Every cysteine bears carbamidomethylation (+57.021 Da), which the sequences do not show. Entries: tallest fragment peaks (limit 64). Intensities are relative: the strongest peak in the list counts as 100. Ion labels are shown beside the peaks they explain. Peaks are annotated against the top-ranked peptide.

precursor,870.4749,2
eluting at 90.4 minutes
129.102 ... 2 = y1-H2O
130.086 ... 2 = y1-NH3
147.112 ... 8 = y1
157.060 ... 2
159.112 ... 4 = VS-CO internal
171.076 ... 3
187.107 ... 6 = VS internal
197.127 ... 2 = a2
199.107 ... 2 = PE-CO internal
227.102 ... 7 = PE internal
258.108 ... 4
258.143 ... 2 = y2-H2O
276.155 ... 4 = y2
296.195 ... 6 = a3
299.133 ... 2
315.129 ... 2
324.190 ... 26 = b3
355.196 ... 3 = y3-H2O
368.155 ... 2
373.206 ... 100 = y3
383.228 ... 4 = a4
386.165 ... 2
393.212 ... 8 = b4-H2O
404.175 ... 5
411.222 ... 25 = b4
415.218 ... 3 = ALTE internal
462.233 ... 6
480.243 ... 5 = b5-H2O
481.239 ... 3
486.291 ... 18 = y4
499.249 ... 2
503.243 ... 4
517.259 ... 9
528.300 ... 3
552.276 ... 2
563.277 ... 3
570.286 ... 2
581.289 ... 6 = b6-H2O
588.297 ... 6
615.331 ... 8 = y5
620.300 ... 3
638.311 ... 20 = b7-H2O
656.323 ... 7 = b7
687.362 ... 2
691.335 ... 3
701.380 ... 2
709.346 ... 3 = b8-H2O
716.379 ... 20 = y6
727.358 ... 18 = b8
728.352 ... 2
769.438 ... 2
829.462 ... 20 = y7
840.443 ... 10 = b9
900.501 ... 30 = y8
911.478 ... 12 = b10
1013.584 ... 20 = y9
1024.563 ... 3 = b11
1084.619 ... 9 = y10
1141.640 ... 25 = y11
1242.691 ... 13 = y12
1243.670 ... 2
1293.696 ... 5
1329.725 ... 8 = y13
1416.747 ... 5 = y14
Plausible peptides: {"(-17.03)-QIVSSTGALALTEIPEK": "very strong"}
Mods: cyclisation to pyroglutamate on the N-terminus; Chemical formula: C77H130N18O27; Explained intensity: 85%; Bonds covered: 14 of 16; Protein: Dihydrolipoyl dehydrogenase (AXG93_2015s1160, A0A176W2X0); Protein positions: 212-228; Taxon: Marchantia polymorpha; Observed mass: 1738.935 Da; Residues whose order the peaks leave open: Q1-V3

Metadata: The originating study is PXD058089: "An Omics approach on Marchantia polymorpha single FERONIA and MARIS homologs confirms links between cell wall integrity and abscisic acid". The sample is from Marchantia polymorpha. The sample was digested using trypsin. Spectra were acquired by HCD fragmentation; the instrument was Q Exactive Plus.